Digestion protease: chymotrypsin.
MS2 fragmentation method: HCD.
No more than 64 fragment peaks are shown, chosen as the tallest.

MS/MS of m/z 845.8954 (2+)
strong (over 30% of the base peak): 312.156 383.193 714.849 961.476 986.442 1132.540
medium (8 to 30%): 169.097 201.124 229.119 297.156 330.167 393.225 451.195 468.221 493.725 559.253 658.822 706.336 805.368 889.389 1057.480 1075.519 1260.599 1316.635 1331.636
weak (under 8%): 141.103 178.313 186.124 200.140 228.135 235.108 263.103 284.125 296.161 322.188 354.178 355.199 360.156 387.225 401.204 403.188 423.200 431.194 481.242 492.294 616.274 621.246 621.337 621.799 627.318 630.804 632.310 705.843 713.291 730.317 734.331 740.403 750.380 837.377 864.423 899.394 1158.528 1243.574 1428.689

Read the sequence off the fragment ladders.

Precursor at m/z 845.8954 and 2+, hence neutral mass 1689.776 Da.

y series | from C-terminus | start H2O + H+ (19.018):
y2 322.188: +303.170 = a gap (could be F + R, in either order)
y3 393.225: +71.037 = A
y4 492.294: +99.069 = V
y5 621.337: +129.043 = E
y6 750.380: +129.043 = E
y7 864.423: +114.043 = N
y8 961.476: +97.053 = P
y9 1075.519: +114.043 = N
y10 1132.540: +57.021 = G
y11 1260.599: +128.059 = Q
y12 1331.636: +71.037 = A
y13 1428.689: +97.053 = P
Taking the last y ion from MH+ leaves 262.09 = a gap (could be D + F, or M + M, in either order)

In the b series, reading runs from the N-terminus and begins at a proton (1.007):
b2 263.103: +262.096 = a gap (could be D + F, or M + M, in either order)
b3 360.156: +97.053 = P
b4 431.194: +71.038 = A
b5 559.253: +128.059 = Q
b6 616.274: +57.021 = G
b7 730.317: +114.043 = N

From these steps alone: <gap 262.096>PAQGNPNEEVA<gap 303.170>.

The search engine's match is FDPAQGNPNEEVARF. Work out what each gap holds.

The gap of 262.096 is FD, calculated 262.095.
The gap of 303.170 is RF, calculated 303.170.
Total: 1689.775 Da calculated, 1689.776 Da from the precursor.

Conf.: very strong, 99%
Ion assignments:
141.103	int PA-CO
169.097	int PA
201.124	int EV-CO
229.119	int EV
235.108	a2
263.103	b2
284.125	int DPA
297.156	int PAQ
322.188	y2
354.178	int PAQG
360.156	b3
393.225	y3
431.194	b4
468.221	int PAQGN
481.242	y8 2+
492.294	y4
559.253	b5
616.274	b6
621.337	y5
621.799	y11-H2O 2+
630.804	y11 2+
705.843	y13-H2O 2+
706.336	y13-NH3 2+
713.291	b7-NH3
714.849	y13 2+
730.317	b7
750.380	y6
837.377	precursor-NH3 2+
864.423	y7
961.476	y8
1075.519	y9
1132.540	y10
1243.574	y11-NH3
1260.599	y11
1331.636	y12
1428.689	y13